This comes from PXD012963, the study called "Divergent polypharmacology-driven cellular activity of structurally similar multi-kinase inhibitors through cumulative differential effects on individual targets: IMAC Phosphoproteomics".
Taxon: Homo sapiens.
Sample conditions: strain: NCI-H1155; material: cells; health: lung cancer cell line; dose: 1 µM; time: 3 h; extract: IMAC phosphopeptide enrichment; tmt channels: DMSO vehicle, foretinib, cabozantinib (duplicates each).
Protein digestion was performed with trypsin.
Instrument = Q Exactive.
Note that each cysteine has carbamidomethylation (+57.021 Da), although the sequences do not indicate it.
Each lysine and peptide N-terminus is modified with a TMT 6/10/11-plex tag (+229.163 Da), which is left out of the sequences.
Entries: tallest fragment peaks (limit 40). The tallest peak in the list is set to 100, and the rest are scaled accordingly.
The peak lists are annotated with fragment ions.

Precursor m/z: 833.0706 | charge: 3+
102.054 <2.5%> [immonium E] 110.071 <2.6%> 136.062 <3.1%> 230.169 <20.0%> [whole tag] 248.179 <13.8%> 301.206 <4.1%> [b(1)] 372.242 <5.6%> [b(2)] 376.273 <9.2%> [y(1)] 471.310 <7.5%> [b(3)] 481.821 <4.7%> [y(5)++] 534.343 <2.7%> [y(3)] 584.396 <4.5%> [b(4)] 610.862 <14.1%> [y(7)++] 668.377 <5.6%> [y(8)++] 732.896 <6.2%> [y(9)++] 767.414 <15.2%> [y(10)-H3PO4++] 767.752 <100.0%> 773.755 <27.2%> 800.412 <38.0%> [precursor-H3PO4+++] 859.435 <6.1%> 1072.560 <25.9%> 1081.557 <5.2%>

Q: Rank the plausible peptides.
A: AAVLS[+79.9663]DS[+79.9663]EDEEKASAK
Conf.: 99%